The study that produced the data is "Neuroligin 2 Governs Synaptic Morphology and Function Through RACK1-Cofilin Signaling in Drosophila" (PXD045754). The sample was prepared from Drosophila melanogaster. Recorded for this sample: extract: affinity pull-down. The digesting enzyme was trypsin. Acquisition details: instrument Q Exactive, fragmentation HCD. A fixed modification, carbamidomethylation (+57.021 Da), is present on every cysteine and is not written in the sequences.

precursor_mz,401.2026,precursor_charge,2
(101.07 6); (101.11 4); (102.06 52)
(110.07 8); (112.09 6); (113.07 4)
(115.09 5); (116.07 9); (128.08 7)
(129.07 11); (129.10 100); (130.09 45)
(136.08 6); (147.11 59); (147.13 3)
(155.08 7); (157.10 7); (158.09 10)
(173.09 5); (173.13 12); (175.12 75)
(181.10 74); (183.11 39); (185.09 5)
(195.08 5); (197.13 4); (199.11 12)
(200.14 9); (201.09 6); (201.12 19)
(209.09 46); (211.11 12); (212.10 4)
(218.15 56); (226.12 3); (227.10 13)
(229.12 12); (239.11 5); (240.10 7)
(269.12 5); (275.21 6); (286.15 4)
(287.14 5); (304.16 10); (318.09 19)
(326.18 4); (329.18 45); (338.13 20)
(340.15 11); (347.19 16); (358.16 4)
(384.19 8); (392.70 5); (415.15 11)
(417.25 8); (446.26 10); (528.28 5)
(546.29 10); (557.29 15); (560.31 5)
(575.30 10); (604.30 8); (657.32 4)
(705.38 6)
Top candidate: EPEVEAK (almost certain, 99%)
Mods: none
Chemical formula: C34H56N8O14
Monoisotopic mass: 800.3916 Da
Cleavages seen: 5 of 6
Protein: Probable elongation factor 1-delta (eEF1delta, Q9VL18)
Protein positions: 115-121
Organism: Drosophila melanogaster
Fragment assignments:
101.11: immonium K
102.06: a1
129.10: y1-H2O
130.09: y1-NH3
147.11: y1
173.09: int EA-CO
199.11: a2
200.14: y2-H2O
201.09: int EA
201.12: y2-NH3
209.09: b2-H2O
218.15: y2
227.10: b2
229.12: int EV
329.18: y3-H2O
338.13: b3-H2O
340.15: int EVE-H2O
347.19: y3
358.16: int EVE
446.26: y4
557.29: y5-H2O
575.30: y5